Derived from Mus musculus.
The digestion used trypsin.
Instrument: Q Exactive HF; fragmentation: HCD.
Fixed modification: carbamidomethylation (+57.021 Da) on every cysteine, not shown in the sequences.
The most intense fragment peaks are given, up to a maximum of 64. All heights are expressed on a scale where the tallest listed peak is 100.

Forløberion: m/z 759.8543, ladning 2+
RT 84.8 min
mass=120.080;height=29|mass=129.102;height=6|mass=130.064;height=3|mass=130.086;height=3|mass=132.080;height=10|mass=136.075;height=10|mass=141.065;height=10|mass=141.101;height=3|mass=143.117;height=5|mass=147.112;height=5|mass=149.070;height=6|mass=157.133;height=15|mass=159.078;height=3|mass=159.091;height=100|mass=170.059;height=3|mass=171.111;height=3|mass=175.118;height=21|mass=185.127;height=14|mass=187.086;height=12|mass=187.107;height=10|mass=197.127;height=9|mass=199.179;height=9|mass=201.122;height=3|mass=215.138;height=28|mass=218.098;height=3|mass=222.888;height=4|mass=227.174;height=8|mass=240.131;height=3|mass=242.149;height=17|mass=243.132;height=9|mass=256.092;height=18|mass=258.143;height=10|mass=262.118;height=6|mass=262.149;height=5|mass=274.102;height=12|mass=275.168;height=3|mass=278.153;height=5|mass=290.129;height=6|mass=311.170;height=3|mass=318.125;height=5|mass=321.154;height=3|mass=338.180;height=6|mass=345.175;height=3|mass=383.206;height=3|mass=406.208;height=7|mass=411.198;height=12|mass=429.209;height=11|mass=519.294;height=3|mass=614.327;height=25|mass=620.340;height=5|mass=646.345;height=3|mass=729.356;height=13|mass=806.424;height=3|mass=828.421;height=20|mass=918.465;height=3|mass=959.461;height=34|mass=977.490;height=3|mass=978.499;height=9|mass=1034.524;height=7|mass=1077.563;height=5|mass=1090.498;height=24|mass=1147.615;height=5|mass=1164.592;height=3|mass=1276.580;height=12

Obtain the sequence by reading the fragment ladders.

Precursor m/z = 759.8543, charge = 2+, neutral mass = 1517.694 Da.

Series: y; read from: C-terminus; start: water plus a proton (19.018):
y1 175.118: +156.100 = R
y2 338.180: +163.062 = Y
y4 614.327: +276.147 = a gap that may be L/I + Y (this step gives no order)
y5 729.356: +115.029 = D
y6 828.421: +99.065 = V
y7 959.461: +131.040 = M
y8 1090.498: +131.037 = M
y9 1276.580: +186.082 = W
MH+ exceeds the last y ion by 242.12, corresponding to a gap that may be E + L/I, or K + N, or N + Q (this step gives no order)

b series, reading in from the N-terminus, initial value a proton (1.007):
b2 243.132: +242.125 = a gap that may be E + L/I, or K + N (this step gives no order)
b3 429.209: +186.077 = W

Reading, N- to C-terminus: (242.125 Da)WMMVD(276.147 Da)YR (unresolved stretches are given as masses).

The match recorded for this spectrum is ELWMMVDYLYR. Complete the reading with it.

242.125 Da is EL, whose residues add up to 242.127.
276.147 Da is YL, whose residues add up to 276.147.
The whole peptide comes to 1517.705 Da, against 1517.694 measured.

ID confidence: 99%
Matched peaks:
mz,ion
136.075,imm(Y)
159.091,imm(W)
175.118,y1
215.138,a2
243.132,b2
290.129,int(WM-CO)
318.125,int(WM)
321.154,y2-NH3
338.180,y2
411.198,b3-H2O
429.209,b3
614.327,y4
729.356,y5
828.421,y6
959.461,y7
1090.498,y8
1276.580,y9